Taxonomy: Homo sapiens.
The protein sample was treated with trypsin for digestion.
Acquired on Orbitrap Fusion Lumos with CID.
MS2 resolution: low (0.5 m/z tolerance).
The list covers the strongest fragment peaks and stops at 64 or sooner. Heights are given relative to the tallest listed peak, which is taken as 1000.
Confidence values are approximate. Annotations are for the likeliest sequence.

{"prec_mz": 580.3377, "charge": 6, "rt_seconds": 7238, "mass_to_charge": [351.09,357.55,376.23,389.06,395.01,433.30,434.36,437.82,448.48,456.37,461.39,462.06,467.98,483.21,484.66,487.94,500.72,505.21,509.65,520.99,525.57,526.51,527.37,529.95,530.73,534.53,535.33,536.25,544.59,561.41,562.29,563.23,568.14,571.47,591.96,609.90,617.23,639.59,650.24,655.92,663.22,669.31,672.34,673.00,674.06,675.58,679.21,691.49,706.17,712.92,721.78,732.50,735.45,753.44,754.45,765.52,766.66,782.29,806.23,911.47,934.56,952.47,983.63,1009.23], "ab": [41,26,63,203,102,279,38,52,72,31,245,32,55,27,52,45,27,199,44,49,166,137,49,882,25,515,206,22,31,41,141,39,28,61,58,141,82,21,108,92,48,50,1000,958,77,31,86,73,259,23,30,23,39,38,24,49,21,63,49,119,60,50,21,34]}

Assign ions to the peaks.
376.23 y(1)+
433.30 y(2)+
434.36 y(2)+ isotope
562.29 y(3)+
563.23 y(3)+ isotope
655.92 b(9)++
672.34 y(11)++
732.50 y(5)+

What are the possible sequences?
(tmt)-GGK(tmt)PGLTIQAPQLEVSVPSANIEGLEGK(tmt) 99%

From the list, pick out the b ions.
b9.

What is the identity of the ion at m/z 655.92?
m/z 655.92 is due to b(9)++, that is, the first 9 residues (GGKPGLTIQ), charge 2+.

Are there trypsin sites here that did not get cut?
No site was missed.